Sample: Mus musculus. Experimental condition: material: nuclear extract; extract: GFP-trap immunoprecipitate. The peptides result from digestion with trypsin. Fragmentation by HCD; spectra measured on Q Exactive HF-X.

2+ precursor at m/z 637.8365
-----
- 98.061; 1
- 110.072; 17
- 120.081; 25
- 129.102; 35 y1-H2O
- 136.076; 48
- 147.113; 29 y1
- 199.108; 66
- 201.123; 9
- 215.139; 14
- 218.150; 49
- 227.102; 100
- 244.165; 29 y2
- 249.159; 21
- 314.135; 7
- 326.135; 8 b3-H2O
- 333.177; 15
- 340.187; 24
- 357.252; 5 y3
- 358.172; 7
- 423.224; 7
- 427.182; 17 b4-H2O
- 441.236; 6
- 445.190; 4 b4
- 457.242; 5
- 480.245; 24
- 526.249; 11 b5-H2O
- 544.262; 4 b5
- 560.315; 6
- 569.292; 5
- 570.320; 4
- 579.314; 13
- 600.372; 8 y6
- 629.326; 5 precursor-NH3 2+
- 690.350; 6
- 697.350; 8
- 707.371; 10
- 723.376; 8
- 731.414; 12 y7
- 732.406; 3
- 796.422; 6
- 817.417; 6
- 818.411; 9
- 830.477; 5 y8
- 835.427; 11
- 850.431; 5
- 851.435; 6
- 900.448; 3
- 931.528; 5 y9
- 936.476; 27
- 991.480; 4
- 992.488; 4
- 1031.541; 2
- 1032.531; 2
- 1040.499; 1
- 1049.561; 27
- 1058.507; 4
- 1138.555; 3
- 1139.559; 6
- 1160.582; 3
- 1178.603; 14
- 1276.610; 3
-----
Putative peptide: [Acetyl]-ATETVMGSVLPK
Estimated probability: 99%
Theoretical neutral mass: 1273.6588 Da
Mass error: -0.3 ppm
Explained intensity: 21%
Cleavages seen: 7 of 11
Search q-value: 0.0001
Protein match: Zinc finger and SCAN domain containing 22 (Zscan22, Q8BGS5)
Protein positions: 161-172